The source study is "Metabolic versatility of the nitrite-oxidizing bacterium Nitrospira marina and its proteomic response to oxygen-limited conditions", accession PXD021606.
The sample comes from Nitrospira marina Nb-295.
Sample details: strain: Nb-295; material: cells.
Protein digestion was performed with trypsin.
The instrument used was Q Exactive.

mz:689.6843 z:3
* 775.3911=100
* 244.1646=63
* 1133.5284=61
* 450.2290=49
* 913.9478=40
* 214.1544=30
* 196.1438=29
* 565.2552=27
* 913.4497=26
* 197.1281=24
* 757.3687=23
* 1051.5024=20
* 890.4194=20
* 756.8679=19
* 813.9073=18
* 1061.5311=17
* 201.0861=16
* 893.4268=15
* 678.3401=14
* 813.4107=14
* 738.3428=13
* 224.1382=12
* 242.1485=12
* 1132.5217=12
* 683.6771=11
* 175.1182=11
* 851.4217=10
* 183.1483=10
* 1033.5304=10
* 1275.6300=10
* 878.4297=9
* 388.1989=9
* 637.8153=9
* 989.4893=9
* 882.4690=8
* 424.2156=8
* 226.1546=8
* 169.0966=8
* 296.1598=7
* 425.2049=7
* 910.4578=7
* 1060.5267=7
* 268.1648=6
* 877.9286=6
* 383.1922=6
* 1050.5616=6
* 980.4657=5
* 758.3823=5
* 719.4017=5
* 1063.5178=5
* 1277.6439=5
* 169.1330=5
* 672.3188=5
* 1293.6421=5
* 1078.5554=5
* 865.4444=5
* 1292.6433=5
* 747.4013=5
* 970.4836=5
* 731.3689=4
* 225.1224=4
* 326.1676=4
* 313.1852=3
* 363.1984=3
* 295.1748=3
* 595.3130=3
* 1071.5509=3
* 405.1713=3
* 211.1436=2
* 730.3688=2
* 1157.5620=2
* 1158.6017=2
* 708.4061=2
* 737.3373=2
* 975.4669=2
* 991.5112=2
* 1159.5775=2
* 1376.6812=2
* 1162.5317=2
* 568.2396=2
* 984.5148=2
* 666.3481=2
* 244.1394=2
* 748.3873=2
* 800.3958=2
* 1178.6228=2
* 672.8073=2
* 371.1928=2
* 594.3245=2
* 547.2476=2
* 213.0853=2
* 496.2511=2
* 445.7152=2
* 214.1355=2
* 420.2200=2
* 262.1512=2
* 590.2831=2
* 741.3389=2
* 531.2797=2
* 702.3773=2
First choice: unknown
Neutral mass: 2066.031 Da